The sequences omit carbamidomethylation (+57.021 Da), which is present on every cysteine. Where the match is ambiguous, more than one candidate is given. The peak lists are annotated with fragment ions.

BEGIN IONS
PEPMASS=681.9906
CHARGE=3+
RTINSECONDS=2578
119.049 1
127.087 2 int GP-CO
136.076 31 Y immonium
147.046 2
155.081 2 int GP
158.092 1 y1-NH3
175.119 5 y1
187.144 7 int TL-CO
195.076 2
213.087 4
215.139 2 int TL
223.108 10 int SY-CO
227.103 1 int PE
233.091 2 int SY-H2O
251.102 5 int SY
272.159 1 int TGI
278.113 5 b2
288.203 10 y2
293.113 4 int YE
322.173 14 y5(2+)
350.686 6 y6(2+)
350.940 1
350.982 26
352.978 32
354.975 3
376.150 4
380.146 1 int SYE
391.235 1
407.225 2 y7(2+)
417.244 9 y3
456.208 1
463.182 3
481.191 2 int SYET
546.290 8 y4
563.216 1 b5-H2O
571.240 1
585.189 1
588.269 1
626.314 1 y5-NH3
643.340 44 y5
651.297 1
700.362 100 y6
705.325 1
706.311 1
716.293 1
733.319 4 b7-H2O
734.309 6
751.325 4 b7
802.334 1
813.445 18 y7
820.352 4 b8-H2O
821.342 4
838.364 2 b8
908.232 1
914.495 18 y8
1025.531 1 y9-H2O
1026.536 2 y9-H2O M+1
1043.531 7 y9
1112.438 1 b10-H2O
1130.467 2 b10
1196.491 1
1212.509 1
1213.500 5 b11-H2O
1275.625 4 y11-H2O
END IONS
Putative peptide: YNN[Deamidated]STGISYETLGPEELR (0.95)
Chemical formula: C88H134N22O34
Precursor mass error: +3.3 ppm
Neutral mass: 2042.950 Da
Residues the ladder does not order: Y1-N2, N3-I7

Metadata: The analysed material came from Homo sapiens. Proteolytic enzyme: trypsin. Frag. method: HCD.